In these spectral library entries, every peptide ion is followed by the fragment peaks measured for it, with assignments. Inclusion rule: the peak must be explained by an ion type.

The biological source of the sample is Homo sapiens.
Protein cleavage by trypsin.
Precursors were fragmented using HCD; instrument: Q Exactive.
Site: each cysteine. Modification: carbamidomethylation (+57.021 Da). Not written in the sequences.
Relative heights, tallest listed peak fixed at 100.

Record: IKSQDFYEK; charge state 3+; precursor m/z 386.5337
101.11 | 3 immonium K
102.06 | 13 immonium E
120.08 | 23 immonium F
129.10 | 100 y1-H2O
130.09 | 21 y1-NH3
136.08 | 16 immonium Y
147.11 | 31 y1
225.16 | 6 b2-NH3
242.19 | 5 b2
258.14 | 20 y2-H2O
276.15 | 15 y2
329.22 | 6 b3
439.22 | 10 y3
514.24 | 3 y8-NH3 2+
522.75 | 3 y8 2+
586.29 | 5 y4
701.31 | 3 y5
812.35 | 3 y6-NH3
916.41 | 6 y7
ID confidence: very high

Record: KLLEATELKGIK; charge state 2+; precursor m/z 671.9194
101.11 | 8 a1
129.10 | 100 y1-H2O
130.09 | 8 y1-NH3
147.11 | 14 y1
224.18 | 6 b2-H2O
225.16 | 4 b2-NH3
242.19 | 12 b2
317.22 | 13 y3
337.26 | 7 b3-H2O
355.27 | 8 b3
445.31 | 7 y4
484.31 | 4 b4
542.32 | 4 b10 2+
551.33 | 7 y10 2+
558.40 | 9 y5
662.91 | 7 precursor-H2O 2+
663.41 | 8 precursor-NH3 2+
687.44 | 5 y6
785.44 | 7 b7
788.49 | 14 y7
859.52 | 27 y8
898.52 | 7 b8
970.55 | 5 y9-H2O
988.57 | 33 y9
1083.64 | 7 b10
1101.65 | 55 y10
1196.72 | 7 b11
1214.73 | 23 y11
ID confidence: very high

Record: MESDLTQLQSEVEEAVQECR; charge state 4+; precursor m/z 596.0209
101.07 | 35 immonium Q
102.06 | 34 immonium E
104.05 | 10 immonium M
143.12 | 6 int(AV-CO)
171.11 | 5 int(AV)
175.12 | 13 y1
189.09 | 5 int(ES-CO)
199.07 | 6 int(ES-H2O)
201.12 | 8 int(DL-CO)
212.10 | 5 int(TQ-H2O)
217.08 | 18 int(ES)
228.13 | 11 int(VQ)
229.12 | 15 int(DL)
230.11 | 5 int(TQ)
233.10 | 11 a2
240.10 | 5 int(QE-H2O)
241.08 | 10 int(EE-H2O)
242.15 | 11 int(QL)
258.11 | 10 int(QE)
259.09 | 12 int(EE)
261.09 | 16 b2
287.62 | 8 y4-H2O 2+
296.63 | 5 y4 2+
316.15 | 12 int(SDL)
318.12 | 4 y2-NH3
327.13 | 4 int(QSE-H2O)
335.15 | 26 y2
340.15 | 4 int(EVE-H2O)
343.20 | 4 int(LTQ)
345.14 | 4 int(QSE)
346.16 | 4 y5 2+
348.12 | 4 b3
357.18 | 4 int(VQE)
358.16 | 7 int(EVE)
445.19 | 8 int(ESDL)
463.15 | 14 b4
464.19 | 38 y3
548.24 | 7 a5
574.24 | 12 y4-H2O
575.22 | 20 y4-NH3
576.23 | 21 b5
592.25 | 100 y4
659.27 | 10 b6-H2O
677.28 | 7 b6
691.32 | 42 y5
723.32 | 8 y12-H2O 2+
762.35 | 31 y6
787.32 | 9 b7-H2O
805.34 | 18 b7
891.40 | 22 y7
900.41 | 4 b8-H2O
918.42 | 9 b8
1020.44 | 21 y8
1119.50 | 9 y9
1248.56 | 4 y10
1335.59 | 7 y11
ID confidence: very high

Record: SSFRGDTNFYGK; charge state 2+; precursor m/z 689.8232
101.11 | 3 immonium K
112.09 | 1 immonium R-NH3
120.08 | 76 immonium F
129.10 | 46 y1-H2O
130.09 | 23 y1-NH3
136.08 | 79 immonium Y
147.08 | 3 a2
147.11 | 38 y1
175.07 | 4 b2
186.12 | 23 y2-H2O
187.11 | 7 y2-NH3
204.13 | 96 y2
221.09 | 1 int(YG)
304.13 | 2 b3-H2O
363.17 | 1 int(TNF)
367.20 | 55 y3
368.16 | 1 int(FYG)
424.19 | 4 b8-H2O 2+
433.19 | 6 b8 2+
478.24 | 8 b4
497.72 | 1 b9-H2O 2+
506.73 | 7 b9 2+
514.27 | 10 y4
520.74 | 1 y9-NH3 2+
602.79 | 1 y10 2+
628.31 | 4 y5
650.29 | 30 b6
680.81 | 9 precursor-H2O 2+
681.31 | 14 precursor-NH3 2+
729.36 | 13 y6
733.32 | 3 b7-H2O
751.34 | 9 b7
837.38 | 4 a8
847.37 | 2 b8-H2O
848.35 | 4 b8-NH3
865.38 | 95 b8
883.39 | 1 y8-H2O
901.41 | 10 y8
984.45 | 78 a9
994.44 | 4 b9-H2O
995.42 | 5 b9-NH3
1012.45 | 100 b9
1040.48 | 5 y9-NH3
1147.51 | 62 a10
1158.48 | 2 b10-NH3
1175.51 | 59 b10
1187.54 | 1 y10-NH3
1204.53 | 8 a11
1214.51 | 1 b11-H2O
1215.51 | 3 b11-NH3
1232.53 | 35 b11
ID confidence: very high